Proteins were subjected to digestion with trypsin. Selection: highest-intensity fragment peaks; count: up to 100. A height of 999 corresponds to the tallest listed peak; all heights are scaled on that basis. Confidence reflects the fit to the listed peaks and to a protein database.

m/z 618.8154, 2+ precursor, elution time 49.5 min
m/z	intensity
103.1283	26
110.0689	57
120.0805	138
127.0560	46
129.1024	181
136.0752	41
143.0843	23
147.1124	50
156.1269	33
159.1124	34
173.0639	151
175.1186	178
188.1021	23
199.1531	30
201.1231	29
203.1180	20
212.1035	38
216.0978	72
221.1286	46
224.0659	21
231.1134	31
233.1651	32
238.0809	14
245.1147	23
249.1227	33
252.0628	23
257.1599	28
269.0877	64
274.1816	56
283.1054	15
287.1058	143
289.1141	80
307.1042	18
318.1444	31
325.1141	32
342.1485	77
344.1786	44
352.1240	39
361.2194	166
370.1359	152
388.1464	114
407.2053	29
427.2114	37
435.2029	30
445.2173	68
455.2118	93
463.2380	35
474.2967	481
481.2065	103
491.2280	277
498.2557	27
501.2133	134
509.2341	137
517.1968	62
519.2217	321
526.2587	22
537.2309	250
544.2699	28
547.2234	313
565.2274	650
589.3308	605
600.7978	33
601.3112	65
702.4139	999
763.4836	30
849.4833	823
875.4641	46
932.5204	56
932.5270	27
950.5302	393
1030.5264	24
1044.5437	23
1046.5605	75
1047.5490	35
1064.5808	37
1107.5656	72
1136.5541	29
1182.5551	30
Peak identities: {"y1": 175.1186, "y3": 361.2194, "y5": 589.3308, "y6": 702.4139, "y7": 849.4833, "y8": 950.5302, "y9": 1064.5808, "b4": 388.1464, "y2-NH3": 257.1599, "y8-H2O": 932.5204, "y9-H2O": 1046.5605, "y9-NH3": 1047.5490, "b3-H2O": 269.0877, "b4-H2O": 370.1359, "int NT-CO": 188.1021, "int LS": 201.1231, "int NT": 216.0978, "int TF-CO": 221.1286, "int TF-H2O": 231.1134, "int TF": 249.1227, "immonium F": 120.0805}
Likeliest peptide: DGNTFLDLSVR [confident]
Mods: none
Elemental formula: C53H85N15O19
Monoisotopic mass: 1235.6146 Da
Error: +1.3 ppm
Share of listed intensity explained: 46%
Cleavages seen: 7 of 10
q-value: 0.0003
Precursor neutral mass: 1235.616 Da